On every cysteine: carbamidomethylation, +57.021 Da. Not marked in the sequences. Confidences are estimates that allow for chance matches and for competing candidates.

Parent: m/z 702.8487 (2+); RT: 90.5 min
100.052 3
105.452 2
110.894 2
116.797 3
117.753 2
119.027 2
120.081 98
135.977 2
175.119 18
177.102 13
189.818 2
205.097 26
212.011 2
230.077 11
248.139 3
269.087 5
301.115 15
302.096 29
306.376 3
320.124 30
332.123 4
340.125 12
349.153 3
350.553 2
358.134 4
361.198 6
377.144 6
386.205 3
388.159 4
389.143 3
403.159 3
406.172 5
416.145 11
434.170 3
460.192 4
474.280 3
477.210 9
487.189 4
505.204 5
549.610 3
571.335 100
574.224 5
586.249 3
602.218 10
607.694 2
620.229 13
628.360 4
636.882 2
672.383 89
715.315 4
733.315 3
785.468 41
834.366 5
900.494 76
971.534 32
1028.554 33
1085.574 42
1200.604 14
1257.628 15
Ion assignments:
175.119,y1
361.198,y2
474.280,y3
571.335,y4
672.383,y5
785.468,y6
900.494,y7
971.534,y8
1028.554,y9
1085.574,y10
1200.604,y11
1257.628,y12
205.097,b2
320.124,b3
377.144,b4
434.170,b5
505.204,b6
620.229,b7
733.315,b8
834.366,b9
487.189,b6-H2O
602.218,b7-H2O
177.102,a2
349.153,a4
406.172,a5
477.210,a6
230.077,GDG internal
301.115,DGGA internal
120.081,immonium F
Suggested sequence: FGDGGADITPLWR (almost certain, 99%)
Modifications: none | Molecular formula: C64H93N17O19 | Monoisotopic mass: 1403.6834 Da | Precursor mass error: -0.4 ppm | Bonds covered: 12 of 12 | Source protein: NH(3)-dependent NAD(+) synthetase (nadE, A0A3Q8CX52) | Residues: 175-187

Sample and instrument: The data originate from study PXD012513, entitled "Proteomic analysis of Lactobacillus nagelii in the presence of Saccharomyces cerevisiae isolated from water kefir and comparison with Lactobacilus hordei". Protein cleavage by trypsin. Recorded with HCD fragmentation (instrument: Q Exactive HF).